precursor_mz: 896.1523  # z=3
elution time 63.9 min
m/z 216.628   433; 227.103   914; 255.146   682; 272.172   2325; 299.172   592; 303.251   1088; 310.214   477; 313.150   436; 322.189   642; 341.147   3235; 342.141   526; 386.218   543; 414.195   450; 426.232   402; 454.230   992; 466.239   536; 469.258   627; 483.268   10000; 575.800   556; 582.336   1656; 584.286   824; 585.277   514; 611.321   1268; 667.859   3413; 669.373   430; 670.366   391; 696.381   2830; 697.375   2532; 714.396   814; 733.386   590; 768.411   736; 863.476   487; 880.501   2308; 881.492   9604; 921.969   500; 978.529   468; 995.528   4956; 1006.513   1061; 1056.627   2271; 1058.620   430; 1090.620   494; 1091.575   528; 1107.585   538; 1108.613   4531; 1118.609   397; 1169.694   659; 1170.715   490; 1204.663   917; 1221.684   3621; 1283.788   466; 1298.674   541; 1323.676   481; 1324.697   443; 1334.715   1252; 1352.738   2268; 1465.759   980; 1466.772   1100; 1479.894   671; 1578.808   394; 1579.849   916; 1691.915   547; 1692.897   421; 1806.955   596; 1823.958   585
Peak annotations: y4 (483.27) | b7 (881.49) | y8 (995.53) | y9 (1108.61) | y10 (1221.68) | b11²⁺ (667.86) | internal PEN (341.15) | y6 (696.38) | b6 (697.38) | y2 (272.17) | y7 (880.50) | y11 (1352.74) | y5 (582.34) | b10²⁺ (611.32) | b11 (1334.72) | b12+i (1466.77) | internal PENI (454.23) | b12 (1465.76) | y10-NH3 (1204.66) | y13 (1579.85) | internal PE (227.10) | b5 (584.29) | y2-NH3 (255.15) | b3 (322.19) | b4 (469.26) | b15 (1806.96) | internal K[+56.0262]N (299.17) | b12²⁺ (733.39) | b14 (1691.92) | y3 (386.22) | b9 (1107.59) | y4-NH3 (466.24) | y9-NH3 (1091.58) | y9-H2O (1090.62) | b7-H2O (863.48) | b8 (978.53) | a6 (669.37)
Suggested sequence: IAHFDLK[+56.0262]PENIMLLDK[+56.0262]NVPNPR
Probability: 90%
Modifications: propionylation on K7 and propionylation on K16 | Formula: C122H196N32O34S | Matched intensity: 81% | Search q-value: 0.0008 | Protein match: Death-associated protein kinase 3 (DAPK3, O43293) | Protein's organism: Homo sapiens | Stretches of unproven order: I1-H3, P21-R22

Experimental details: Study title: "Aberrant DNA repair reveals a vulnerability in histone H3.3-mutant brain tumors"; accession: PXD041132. The sample was taken from Homo sapiens. Proteolysis: trypsin. The spectra come from Q Exactive HF, and fragmentation was by HCD.